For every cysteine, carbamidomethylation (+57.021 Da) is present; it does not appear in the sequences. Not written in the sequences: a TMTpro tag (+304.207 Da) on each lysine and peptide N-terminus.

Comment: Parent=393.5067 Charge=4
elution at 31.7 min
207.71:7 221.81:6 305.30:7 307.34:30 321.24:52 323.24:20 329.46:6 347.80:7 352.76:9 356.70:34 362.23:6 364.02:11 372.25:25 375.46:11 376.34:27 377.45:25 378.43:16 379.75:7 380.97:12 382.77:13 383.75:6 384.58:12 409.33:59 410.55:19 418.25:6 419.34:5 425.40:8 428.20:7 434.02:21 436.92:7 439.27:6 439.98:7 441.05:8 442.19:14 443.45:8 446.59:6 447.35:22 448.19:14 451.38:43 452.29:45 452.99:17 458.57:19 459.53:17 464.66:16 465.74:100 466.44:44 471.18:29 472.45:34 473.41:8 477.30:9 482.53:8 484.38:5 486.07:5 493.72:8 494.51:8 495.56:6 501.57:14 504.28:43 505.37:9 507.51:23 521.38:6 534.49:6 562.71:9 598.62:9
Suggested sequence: AAGHLLKPR
Confidence: near certain
Formula: C59[13C]14H125N17[15N]4O16
Precursor error: +0.8 ppm
Bond coverage: 5 of 8
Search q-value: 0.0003
Species: Homo sapiens
Precursor neutral mass: 1569.998 Da
Residues the ladder does not order: L6-R9
Peak annotations:
207.71:7(unknown) 221.81:6(unknown) 305.30:7(unknown) 307.34:30(unknown) 321.24:52(b4++) 323.24:20(unknown) 329.46:6(unknown) 347.80:7(unknown) 352.76:9(unknown) 356.70:34(y6+++) 362.23:6(unknown) 364.02:11(unknown) 372.25:25(unknown) 375.46:11(unknown) 376.34:27(b1) 377.45:25(unknown) 378.43:16(unknown) 379.75:7(unknown) 380.97:12(unknown) 382.77:13(unknown) 383.75:6(unknown) 384.58:12(unknown) 409.33:59(y4++) 410.55:19(unknown) 418.25:6(unknown) 419.34:5(unknown) 425.40:8(unknown) 428.20:7(unknown) 434.02:21(unknown) 436.92:7(unknown) 439.27:6(unknown) 439.98:7(unknown) 441.05:8(unknown) 442.19:14(unknown) 443.45:8(unknown) 446.59:6(unknown) 447.35:22(b2) 448.19:14(unknown) 451.38:43(unknown) 452.29:45(unknown) 452.99:17(unknown) 458.57:19(unknown) 459.53:17(unknown) 464.66:16(unknown) 465.74:100(y5++) 466.44:44(unknown) 471.18:29(unknown) 472.45:34(unknown) 473.41:8(unknown) 477.30:9(unknown) 482.53:8(unknown) 484.38:5(unknown) 486.07:5(unknown) 493.72:8(unknown) 494.51:8(unknown) 495.56:6(unknown) 501.57:14(unknown) 504.28:43(b3) 505.37:9(b3 isotope) 507.51:23(unknown) 521.38:6(unknown) 534.49:6(y6++) 562.71:9(unknown) 598.62:9(y8++)

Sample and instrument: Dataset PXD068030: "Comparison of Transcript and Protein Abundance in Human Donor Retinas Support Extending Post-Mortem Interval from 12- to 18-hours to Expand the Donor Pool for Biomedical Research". Sample source (organism): Homo sapiens. The sample: material: retina (macular punch inferior to fovea); mixed in multiplex: post-mortem interval 12 h and 18 h, 7 donors; fraction: high pH fraction 27% acetonitrile. Digestion was done with trypsin. How were the spectra acquired? On Orbitrap Eclipse, using CID. MS2 resolution: low (0.5 m/z tolerance).